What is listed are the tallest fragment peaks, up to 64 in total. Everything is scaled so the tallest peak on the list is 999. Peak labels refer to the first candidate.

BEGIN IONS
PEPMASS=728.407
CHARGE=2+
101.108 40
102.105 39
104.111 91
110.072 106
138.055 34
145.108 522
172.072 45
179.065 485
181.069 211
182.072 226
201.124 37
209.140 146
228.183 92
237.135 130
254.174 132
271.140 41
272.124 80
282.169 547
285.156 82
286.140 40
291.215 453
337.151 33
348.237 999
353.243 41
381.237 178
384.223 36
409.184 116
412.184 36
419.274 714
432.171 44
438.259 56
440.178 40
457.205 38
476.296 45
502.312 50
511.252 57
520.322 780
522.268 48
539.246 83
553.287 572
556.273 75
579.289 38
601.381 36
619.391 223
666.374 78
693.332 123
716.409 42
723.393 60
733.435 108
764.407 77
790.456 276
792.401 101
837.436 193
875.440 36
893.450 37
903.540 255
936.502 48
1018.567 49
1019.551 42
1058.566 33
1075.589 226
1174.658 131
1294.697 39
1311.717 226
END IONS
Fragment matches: 291.215 -> y1 +K(itraq4) | 348.237 -> y2 +G | 419.274 -> y3 +A | 520.322 -> y4 +T | 619.391 -> y5 +V | 733.435 -> y6 +N | 790.456 -> y7 +G | 903.540 -> y8 +L | 1018.567 -> y9 +D | 1075.589 -> y10 +G | 1174.658 -> y11 +V | 282.169 -> b1 +(itraq4)-H | 381.237 -> b2 +V | 438.259 -> b3 +G | 553.287 -> b4 +D | 666.374 -> b5 +L | 723.393 -> b6 +G | 837.436 -> b7 +N | 936.502 -> b8 +V | 502.312 -> y4-H2O | 601.381 -> y5-H2O | 716.409 -> y6-NH3 | 1058.566 -> y10-NH3 | 1019.551 -> b9-H2O | 254.174 -> a1 | 353.243 -> a2 | 172.072 -> internal GN | 201.124 -> internal VT | 271.140 -> internal GNV | 272.124 -> internal VGD | 285.156 -> internal LGN | 286.140 -> internal GDL | 384.223 -> internal LGNV | 110.072 -> immonium H | 145.108 -> cleaved tag
Match: (itraq4)-HVGDLGNVTAGK(itraq4) (prob. 0.90)
Calculated monoisotopic mass: 1454.8085 Da; Intensity explained: 72%; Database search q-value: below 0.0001; Order not fixed by the main ion series: none

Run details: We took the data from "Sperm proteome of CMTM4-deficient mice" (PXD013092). This sample is of Mus musculus origin. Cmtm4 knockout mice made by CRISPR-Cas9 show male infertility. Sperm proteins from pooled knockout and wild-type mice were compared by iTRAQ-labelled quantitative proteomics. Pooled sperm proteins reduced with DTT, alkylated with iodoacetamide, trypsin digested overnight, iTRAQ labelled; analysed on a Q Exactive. Sample details: material: sperm; itraq mix: Cmtm4 knockout and wild type. Digestion protease: trypsin. Spectra from Q Exactive.